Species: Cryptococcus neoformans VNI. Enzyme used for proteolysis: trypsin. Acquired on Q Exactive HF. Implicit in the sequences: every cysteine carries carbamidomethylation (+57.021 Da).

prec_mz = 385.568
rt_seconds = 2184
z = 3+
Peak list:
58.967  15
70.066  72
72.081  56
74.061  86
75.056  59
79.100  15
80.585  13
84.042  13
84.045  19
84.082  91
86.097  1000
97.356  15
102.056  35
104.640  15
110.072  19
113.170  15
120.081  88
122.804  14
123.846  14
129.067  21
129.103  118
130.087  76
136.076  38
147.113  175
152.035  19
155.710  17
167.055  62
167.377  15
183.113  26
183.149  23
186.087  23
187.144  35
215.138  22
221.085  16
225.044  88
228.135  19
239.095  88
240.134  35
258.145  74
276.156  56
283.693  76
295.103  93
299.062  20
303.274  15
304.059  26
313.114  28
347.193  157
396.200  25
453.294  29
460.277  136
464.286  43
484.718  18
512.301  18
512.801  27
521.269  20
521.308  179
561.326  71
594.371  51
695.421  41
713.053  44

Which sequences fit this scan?
LNRPLTLAEK (secure)

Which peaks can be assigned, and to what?
70.066 immonium P
74.061 y1^2
84.045 immonium E-H2O
84.082 immonium K-NH3
86.097 immonium L/I
102.056 immonium E
129.103 y1-H2O
130.087 y1-NH3
147.113 y1
187.144 internal LT-CO
215.138 internal LT
228.135 b2
258.145 y2-H2O
276.156 y2
347.193 y3
460.277 y4
464.286 y8^2
512.301 y9-H2O^2
521.308 y9^2
561.326 y5
594.371 b5
695.421 b6

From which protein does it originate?
Aconitate hydratase, mitochondrial (CNAG_01137, J9VL89), residues 64 to 73.